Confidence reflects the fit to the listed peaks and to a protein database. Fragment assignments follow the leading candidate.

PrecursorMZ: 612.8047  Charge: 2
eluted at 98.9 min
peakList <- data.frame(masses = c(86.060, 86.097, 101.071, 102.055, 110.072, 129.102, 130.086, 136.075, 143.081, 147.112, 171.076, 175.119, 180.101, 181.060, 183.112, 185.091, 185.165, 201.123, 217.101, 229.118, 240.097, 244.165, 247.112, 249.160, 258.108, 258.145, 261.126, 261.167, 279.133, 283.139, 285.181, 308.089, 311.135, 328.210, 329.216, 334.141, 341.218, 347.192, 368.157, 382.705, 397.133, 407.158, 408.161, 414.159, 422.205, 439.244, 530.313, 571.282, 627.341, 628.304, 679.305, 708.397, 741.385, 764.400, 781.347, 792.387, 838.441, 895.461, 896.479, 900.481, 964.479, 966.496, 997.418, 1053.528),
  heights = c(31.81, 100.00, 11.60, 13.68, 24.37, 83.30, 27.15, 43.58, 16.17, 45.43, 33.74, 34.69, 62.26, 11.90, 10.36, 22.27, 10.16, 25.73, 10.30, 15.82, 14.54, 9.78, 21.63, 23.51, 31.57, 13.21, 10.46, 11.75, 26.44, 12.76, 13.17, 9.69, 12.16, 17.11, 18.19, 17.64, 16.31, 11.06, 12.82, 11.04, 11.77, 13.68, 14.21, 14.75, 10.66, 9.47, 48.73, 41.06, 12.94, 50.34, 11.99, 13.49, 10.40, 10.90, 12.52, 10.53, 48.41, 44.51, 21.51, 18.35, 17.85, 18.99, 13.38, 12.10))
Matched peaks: {"imm. L/I": 86.10, "imm. Q": 101.07, "imm. E": 102.06, "y1-H2O": 129.10, "y1-NH3": 130.09, "y1": 147.11, "b2": 261.13, "y3-NH3": 334.14, "y4": 422.21, "y6": 679.31, "y7": 792.39, "y9-CH4SO": 900.48, "y9": 964.48}
Proposed peptide: IM[Oxidation]TAIEQAM[Oxidation]GK, 0.99
Mods: oxidation on M2 and oxidation on M9; Calculated mass: 1223.5890 Da; Precursor mass error: +4.8 ppm; Backbone bonds with an ion: 5 of 10; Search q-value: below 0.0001; Protein: Selenoprotein W (selenow, Q568W0); Stretches of unproven order: I1-M2, T3-A4, E6-Q7, A8-G10

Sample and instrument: Taxonomy: Danio rerio. TCA precipitation, PreOmics iST tryptic digestion, C18 nanoLC (180 min gradient), Q Exactive Plus DDA top10 positive mode, label-free spectral counts. The protease here was trypsin.